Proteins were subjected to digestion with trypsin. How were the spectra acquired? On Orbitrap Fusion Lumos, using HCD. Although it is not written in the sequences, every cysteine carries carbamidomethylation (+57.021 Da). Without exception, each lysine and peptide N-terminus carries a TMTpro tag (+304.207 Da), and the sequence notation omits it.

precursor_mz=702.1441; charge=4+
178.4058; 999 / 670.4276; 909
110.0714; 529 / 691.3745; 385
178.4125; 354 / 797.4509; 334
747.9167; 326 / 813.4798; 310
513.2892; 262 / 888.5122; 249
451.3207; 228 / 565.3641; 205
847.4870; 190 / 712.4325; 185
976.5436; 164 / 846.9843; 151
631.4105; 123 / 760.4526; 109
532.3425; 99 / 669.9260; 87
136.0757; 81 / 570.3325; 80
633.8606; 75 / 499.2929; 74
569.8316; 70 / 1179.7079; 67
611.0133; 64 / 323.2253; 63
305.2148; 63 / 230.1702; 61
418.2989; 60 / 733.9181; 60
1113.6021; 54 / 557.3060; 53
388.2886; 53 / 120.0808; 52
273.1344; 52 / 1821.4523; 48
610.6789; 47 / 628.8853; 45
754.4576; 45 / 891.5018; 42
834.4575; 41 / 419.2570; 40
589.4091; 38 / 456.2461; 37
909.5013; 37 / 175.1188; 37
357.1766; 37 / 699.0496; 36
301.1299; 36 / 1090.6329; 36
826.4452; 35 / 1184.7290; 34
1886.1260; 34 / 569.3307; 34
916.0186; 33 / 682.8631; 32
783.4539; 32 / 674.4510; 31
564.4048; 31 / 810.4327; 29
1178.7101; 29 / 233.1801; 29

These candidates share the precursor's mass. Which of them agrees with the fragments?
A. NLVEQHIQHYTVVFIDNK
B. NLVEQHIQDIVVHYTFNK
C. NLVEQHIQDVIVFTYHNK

Best fit: B

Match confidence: 0.99
Fragment assignments: 110.0714 [H immonium] | 120.0808 [F immonium] | 136.0757 [Y immonium] | 273.1344 [internal HY-CO] | 301.1299 [internal HY] | 305.2148 [cleaved tag] | 357.1766 [internal VEQ] | 419.2570 [b1] | 451.3207 [y1] | 456.2461 [internal QDIV] | 513.2892 [b6^2] | 532.3425 [b2] | 557.3060 [y6^2] | 565.3641 [y2] | 569.8316 [b7^2] | 570.3325 [b7^2 M+1] | 610.6789 [b13^3] | 611.0133 [b13^3 M+1] | 631.4105 [b3] | 633.8606 [b8^2] | 682.8631 [b9-NH3^2] | 691.3745 [b9^2] | 712.4325 [y3] | 747.9167 [b10^2] | 760.4526 [b4] | 797.4509 [b11^2] | 813.4798 [y4] | 834.4575 [y11^2] | 846.9843 [b12^2] | 847.4870 [b12^2 M+1] | 888.5122 [b5] | 976.5436 [y5] | 1113.6021 [y6]